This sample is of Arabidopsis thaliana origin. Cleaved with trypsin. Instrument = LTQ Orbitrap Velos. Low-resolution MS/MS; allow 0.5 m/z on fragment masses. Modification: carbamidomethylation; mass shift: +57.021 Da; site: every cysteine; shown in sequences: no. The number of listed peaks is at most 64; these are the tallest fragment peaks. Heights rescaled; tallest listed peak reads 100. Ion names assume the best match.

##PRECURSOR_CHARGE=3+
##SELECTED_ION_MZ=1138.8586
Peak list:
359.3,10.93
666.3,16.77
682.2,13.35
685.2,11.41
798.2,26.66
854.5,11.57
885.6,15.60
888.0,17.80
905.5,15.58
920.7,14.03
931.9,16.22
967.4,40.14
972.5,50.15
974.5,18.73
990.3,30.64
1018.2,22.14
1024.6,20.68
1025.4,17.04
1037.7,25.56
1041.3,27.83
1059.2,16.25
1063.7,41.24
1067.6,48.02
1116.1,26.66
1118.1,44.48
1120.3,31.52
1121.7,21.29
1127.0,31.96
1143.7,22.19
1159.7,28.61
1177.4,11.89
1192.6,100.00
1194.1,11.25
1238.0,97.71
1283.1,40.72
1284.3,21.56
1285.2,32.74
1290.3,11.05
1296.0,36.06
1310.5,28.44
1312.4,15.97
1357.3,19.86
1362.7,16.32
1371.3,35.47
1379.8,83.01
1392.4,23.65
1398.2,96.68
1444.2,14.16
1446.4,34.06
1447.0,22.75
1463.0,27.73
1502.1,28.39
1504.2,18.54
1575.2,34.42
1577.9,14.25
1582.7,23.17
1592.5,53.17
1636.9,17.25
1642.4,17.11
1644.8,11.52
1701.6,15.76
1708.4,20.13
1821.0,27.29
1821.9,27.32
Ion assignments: 1592.5 (b29^2) | 1821.9 (b17 M+1) | 1821.0 (b17) | 798.2 (y14^2) | 1116.1 (b21-H2O^2) | 1037.7 (y9) | 1177.4 (b11) | 1290.3 (y23^2)
Candidate: (fo)-ADDSGFQSNNLWVGSLTPETTESDLTELFGR
ID confidence: 0.25
Other candidates: ADDS(fo)GFQSNNLWVGSLTPETTESDLTELFGR (0.05); ADDSGFQS(fo)NNLWVGSLTPETTESDLTELFGR (0.05)
Neutral mass: 3413.554 Da